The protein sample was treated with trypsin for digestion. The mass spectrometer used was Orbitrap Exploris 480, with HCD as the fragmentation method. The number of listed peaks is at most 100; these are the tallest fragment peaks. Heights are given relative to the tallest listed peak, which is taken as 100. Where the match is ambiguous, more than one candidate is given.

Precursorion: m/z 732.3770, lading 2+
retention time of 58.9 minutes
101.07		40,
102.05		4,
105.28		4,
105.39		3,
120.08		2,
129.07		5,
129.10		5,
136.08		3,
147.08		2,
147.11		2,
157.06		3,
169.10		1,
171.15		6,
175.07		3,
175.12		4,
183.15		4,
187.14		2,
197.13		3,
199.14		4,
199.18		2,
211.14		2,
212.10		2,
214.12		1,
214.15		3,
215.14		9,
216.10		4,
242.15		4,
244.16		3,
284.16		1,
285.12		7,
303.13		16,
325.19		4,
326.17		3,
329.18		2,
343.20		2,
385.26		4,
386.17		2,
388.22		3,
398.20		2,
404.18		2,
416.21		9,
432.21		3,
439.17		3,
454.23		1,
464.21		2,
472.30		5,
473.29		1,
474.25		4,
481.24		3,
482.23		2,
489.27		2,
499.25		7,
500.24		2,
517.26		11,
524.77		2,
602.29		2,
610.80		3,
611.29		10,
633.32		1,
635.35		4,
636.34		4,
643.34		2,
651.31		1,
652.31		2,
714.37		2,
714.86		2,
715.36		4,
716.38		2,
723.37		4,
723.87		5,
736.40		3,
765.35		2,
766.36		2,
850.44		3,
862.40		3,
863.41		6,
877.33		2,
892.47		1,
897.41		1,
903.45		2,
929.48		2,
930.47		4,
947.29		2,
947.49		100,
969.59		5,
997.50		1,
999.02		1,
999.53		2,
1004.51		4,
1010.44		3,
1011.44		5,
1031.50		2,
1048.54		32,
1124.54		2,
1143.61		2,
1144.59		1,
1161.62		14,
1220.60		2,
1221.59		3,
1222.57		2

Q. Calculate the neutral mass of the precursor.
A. A neutral mass of 1462.739 Da follows from (m/z − 1.00728) × 2.

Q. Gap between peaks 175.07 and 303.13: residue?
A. The difference is 128.06, which corresponds to glutamine (Q), residue mass 128.06.

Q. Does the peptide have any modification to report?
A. No modification to report.

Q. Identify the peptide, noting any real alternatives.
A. SSQLTPNTYSPLR
Confidence: very high, 99%
Close rivals: n/a

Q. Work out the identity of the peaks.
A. 947.49 y8 | 101.07 immonium Q | 1048.54 y9 | 303.13 b3 | 1161.62 y10 | 517.26 b5 | 416.21 b4 | 215.14 internal LT | 285.12 b3-H2O | 499.25 b5-H2O | 723.87 p-H2O(2+)+i | 325.19 internal QLT-H2O | 175.12 y1 | 216.10 internal SQ | 183.15 internal PL-CO | 474.25 y8(2+) | 635.35 y5 | 723.37 p-H2O(2+) | 242.15 internal QL | 930.47 y8-NH3 | 385.26 y3 | 636.34 y11-H2O(2+) | 850.44 y7 | 736.40 y6 | 136.08 immonium Y | 197.13 internal LT-H2O | 175.07 b2 | 388.22 a4 | 214.15 internal QL-CO | 157.06 b2-H2O | 524.77 y9(2+) | 212.10 internal PN | 343.20 internal QLT | 211.14 internal PL | 147.08 a2 | 329.18 internal SQL | 187.14 internal LT-CO | 489.27 a5 | 929.48 y8-H2O | 1143.61 y10-H2O | 398.20 b4-H2O | 1144.59 y10-NH3

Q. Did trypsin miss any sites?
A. Zero missed sites.

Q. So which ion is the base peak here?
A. At m/z 947.49: y8, corresponding to the last 8 residues (PNTYSPLR), charge 1+.

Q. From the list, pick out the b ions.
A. b2, b3, b4 and b5.